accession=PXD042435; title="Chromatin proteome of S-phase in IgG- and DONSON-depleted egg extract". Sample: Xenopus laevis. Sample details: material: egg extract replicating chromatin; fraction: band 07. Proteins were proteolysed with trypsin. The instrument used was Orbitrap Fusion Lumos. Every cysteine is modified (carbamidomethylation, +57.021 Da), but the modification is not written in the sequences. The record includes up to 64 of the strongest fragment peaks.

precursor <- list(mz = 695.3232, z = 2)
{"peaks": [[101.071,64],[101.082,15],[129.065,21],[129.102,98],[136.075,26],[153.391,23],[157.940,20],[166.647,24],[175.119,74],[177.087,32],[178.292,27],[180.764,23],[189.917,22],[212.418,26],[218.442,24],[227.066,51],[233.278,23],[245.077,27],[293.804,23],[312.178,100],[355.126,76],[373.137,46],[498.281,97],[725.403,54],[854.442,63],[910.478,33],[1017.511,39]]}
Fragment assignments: {"101.071": "imm Q", "136.075": "imm Y", "175.119": "y1", "227.066": "b2-H2O", "245.077": "b2", "312.178": "y2", "355.126": "b3-H2O", "373.137": "b3", "498.281": "y4", "725.403": "y6", "854.442": "y7", "1017.511": "y8"}
Peptide matches:
1) EDQYENISVHR: confident
Theoretical neutral mass: 1388.6321 Da; Error: -0.2 ppm; Observed mass: 1388.632 Da